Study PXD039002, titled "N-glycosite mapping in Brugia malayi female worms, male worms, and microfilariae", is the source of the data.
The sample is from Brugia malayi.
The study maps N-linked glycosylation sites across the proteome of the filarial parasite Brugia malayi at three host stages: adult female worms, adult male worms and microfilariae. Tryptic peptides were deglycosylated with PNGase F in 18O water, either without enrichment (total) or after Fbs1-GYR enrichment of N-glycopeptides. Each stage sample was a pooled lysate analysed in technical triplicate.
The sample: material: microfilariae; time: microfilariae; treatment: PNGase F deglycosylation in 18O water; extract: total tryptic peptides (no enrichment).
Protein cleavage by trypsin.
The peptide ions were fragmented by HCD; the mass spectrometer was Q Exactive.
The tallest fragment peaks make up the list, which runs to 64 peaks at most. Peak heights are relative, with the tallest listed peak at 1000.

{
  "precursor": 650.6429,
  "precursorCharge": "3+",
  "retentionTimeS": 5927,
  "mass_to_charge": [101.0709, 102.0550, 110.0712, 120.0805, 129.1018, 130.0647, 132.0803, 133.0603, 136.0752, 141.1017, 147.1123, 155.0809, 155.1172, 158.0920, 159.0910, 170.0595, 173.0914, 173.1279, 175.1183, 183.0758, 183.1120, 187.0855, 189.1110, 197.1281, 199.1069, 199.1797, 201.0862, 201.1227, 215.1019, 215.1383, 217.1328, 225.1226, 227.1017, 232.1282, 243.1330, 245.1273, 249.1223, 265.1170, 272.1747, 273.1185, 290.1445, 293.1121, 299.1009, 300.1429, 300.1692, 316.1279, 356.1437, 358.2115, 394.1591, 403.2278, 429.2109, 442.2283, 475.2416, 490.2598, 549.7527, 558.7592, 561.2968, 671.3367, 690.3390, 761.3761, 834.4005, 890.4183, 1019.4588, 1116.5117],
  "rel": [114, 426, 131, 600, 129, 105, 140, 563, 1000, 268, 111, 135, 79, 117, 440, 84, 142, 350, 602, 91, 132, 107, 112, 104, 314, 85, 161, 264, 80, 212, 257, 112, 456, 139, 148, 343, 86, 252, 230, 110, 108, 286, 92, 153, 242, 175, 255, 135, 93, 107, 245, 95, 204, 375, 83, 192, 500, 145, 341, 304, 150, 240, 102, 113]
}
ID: IWELEYPEEAEASLDR
Conf.: 99%
Other candidates: none close
Mods: none; Monoisotopic mass: 1948.9054 Da; Precursor error: +0.7 ppm; Share of listed intensity explained: 68%; Cleavages seen: 13 of 15; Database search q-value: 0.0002; Protein's organism: Brugia malayi; Observed mass: 1948.907 Da
What each peak is: 102.0550 -> imm. E; 136.0752 -> imm. Y; 158.0920 -> y1-NH3+; 159.0910 -> imm. W; 173.0914 -> internal EA-CO; 173.1279 -> internal SL-CO; 175.1183 -> y1+; 183.0758 -> internal EA-H2O; 183.1120 -> internal SL-H2O; 199.1069 -> internal PE-CO; 201.0862 -> internal EA; 201.1227 -> internal SL; 215.1383 -> internal EL-CO; 225.1226 -> internal EL-H2O; 227.1017 -> internal PE; 243.1330 -> internal EL; 265.1170 -> internal EY-CO; 272.1747 -> a2+; 273.1185 -> y2-NH3+; 290.1445 -> y2+; 293.1121 -> internal EY; 300.1692 -> b2+; 316.1279 -> internal WE; 356.1437 -> internal PEE; 403.2278 -> y3+; 429.2109 -> b3+; 490.2598 -> y4+; 549.7527 -> y10-H2O++; 558.7592 -> y10++; 561.2968 -> y5+; 671.3367 -> b5+; 690.3390 -> y6+; 761.3761 -> y7+; 834.4005 -> b6+; 890.4183 -> y8+; 1019.4588 -> y9+; 1116.5117 -> y10+